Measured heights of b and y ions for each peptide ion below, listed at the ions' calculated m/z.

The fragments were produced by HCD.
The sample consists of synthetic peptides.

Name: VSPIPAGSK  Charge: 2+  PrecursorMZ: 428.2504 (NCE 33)
147.113	30	y1
187.108	90	b2
230.132	30	y5(2+)
234.145	20	y2
291.166	80	y3
335.200	60	y7(2+)
362.203	50	y4
459.256	999	y5
572.340	60	y6
669.393	140	y7
756.425	30	y8

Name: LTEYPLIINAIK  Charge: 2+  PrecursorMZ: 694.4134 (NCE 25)
147.113	20	y1
215.139	210	b2
260.197	10	y2
331.234	10	y3
344.182	260	b3
441.295	190	y8(2+)
445.277	50	y4
507.245	130	b4
522.826	100	y9(2+)
558.361	90	y5
604.298	10	b5
637.871	20	y11(2+)
671.445	50	y6
717.382	20	b6
784.529	50	y7
830.466	20	b7
881.582	999	y8
1044.645	200	y9
1173.688	190	y10
1274.735	30	y11

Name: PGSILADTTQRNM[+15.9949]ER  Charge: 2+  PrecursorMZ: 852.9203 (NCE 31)
155.081	58	b2
175.119	463	y1
242.114	232	b3
304.162	58	y2
355.198	246	b4
451.197	29	y3
468.282	159	b5
526.251	999	y8(2+)
539.319	72	b6
565.240	87	y4
583.765	87	y9(2+)
619.283	29	y10(2+)
654.346	550	b7
732.367	43	y12(2+)
765.865	29	b14(2+)
775.883	43	y13(2+)
804.394	72	y14(2+)
984.500	29	b10
1051.495	290	y8
1140.601	87	b11
1166.522	29	y9
1254.644	29	b12
1530.722	130	b14

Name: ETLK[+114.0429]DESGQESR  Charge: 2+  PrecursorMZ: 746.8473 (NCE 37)
175.119	90	y1
231.098	70	b2
262.151	210	y2
391.194	80	y3
519.252	40	y4
575.260	50	y9(2+)
576.274	190	y5
631.802	20	y10(2+)
663.306	360	y6
792.348	450	y7
907.375	999	y8
1149.513	280	y9
1262.597	70	y10

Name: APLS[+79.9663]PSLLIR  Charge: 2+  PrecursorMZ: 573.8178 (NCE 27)
169.097	200	b2
175.119	120	y1
282.181	80	b3
288.203	40	y2
401.287	70	y3
449.180	50	b4
514.371	40	y4
538.299	999	y9(2+)
601.403	40	y5
698.456	619	y6
865.454	160	y7
978.538	140	y8
1075.591	30	y9

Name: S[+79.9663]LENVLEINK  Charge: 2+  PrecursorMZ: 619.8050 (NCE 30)
147.113	300	y1
261.156	350	y2
281.090	90	b2
374.240	340	y3
410.132	120	b3
503.282	460	y4
616.366	869	y5
623.244	120	b5
715.435	320	y6
829.478	999	y7
958.520	430	y8

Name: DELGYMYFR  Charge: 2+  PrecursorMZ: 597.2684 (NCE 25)
175.119	90	y1
245.077	809	b2
322.187	60	y2
358.161	120	b3
390.181	30	y5(2+)
415.182	100	b4
475.234	180	y7(2+)
485.251	160	y3
578.246	30	b5
616.291	340	y4
779.354	260	y5
836.376	999	y6
949.460	410	y7

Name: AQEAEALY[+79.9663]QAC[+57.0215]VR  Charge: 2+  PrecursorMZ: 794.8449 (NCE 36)
175.119	360	y1
200.103	769	b2
274.187	150	y2
329.146	410	b3
400.183	90	b4
434.218	230	y3
495.217	30	y7(2+)
505.255	230	y4
529.225	30	b5
633.314	330	y5
876.343	649	y6
989.427	679	y7
1060.465	999	y8
1189.507	190	y9
1260.544	430	y10
1389.587	120	y11

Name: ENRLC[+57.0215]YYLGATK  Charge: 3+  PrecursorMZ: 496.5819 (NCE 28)
147.113	200	y1
248.160	190	y2
319.198	70	y3
376.219	999	y4
400.194	80	b3
489.303	969	y5
622.826	100	y10(2+)
652.366	629	y6
673.309	290	b5
679.848	250	y11(2+)
815.430	340	y7
836.372	250	b6
999.435	150	b7

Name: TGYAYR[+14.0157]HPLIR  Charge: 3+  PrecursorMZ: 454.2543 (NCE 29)
159.076	110	b2
175.119	100	y1
249.674	230	y4(2+)
288.203	40	y2
318.203	20	y5(2+)
322.140	40	b3
401.287	70	y3
403.261	30	y6(2+)
432.212	30	b7(2+)
484.793	190	y7(2+)
498.340	220	y4
520.312	639	y8(2+)
593.822	30	b10(2+)
601.843	739	y9(2+)
630.354	999	y10(2+)
635.399	60	y5
726.357	40	b6
863.416	60	b7

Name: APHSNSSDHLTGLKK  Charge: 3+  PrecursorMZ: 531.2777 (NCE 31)
147.113	947	y1
169.097	421	b2
275.208	210	y2
306.156	316	b3
398.756	473	y7(2+)
445.313	210	y4
467.194	578	b9(2+)
523.736	210	b10(2+)
543.301	105	y10(2+)
546.361	842	y5
574.260	105	b11(2+)
594.263	158	b6
600.323	158	y11(2+)
602.771	263	b12(2+)
643.839	999	y12(2+)
659.313	158	b13(2+)
659.445	421	y6
712.368	999	y13(2+)
723.360	105	b14(2+)
760.894	53	y14(2+)
796.322	210	b8
796.504	105	y7
933.381	53	b9

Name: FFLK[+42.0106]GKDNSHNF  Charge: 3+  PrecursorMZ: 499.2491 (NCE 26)
166.086	20	y1
280.129	60	y2
295.144	160	b2
408.228	10	b3
459.707	70	y8(2+)
544.760	270	y9(2+)
601.302	999	y10(2+)
608.809	20	b10(2+)
618.263	10	y5
635.355	20	b5
665.831	30	b11(2+)
674.836	480	y11(2+)
733.290	30	y6
918.406	130	y8
1088.512	20	y9

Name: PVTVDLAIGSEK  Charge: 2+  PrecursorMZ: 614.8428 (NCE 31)
147.113	50	y1
197.128	470	b2
276.155	20	y2
298.176	340	b3
363.187	50	y3
397.245	30	b4
420.209	240	y4
512.271	70	b5
533.293	160	y5
604.330	150	y6
625.356	20	b6
696.393	20	b7
717.414	160	y7
832.441	330	y8
931.509	230	y9
1032.557	999	y10
1131.626	170	y11

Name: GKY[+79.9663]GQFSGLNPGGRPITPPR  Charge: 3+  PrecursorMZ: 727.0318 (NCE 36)
175.119	130	y1
186.124	350	b2
369.224	200	y3
429.153	230	b3
470.272	50	y4
486.175	50	b4
524.307	400	y10(2+)
581.328	210	y11(2+)
614.233	140	b5
666.381	400	y13(2+)
680.409	310	y6
709.897	829	y14(2+)
783.431	999	y15(2+)
847.460	260	y16(2+)
875.971	899	y17(2+)
997.486	509	y18(2+)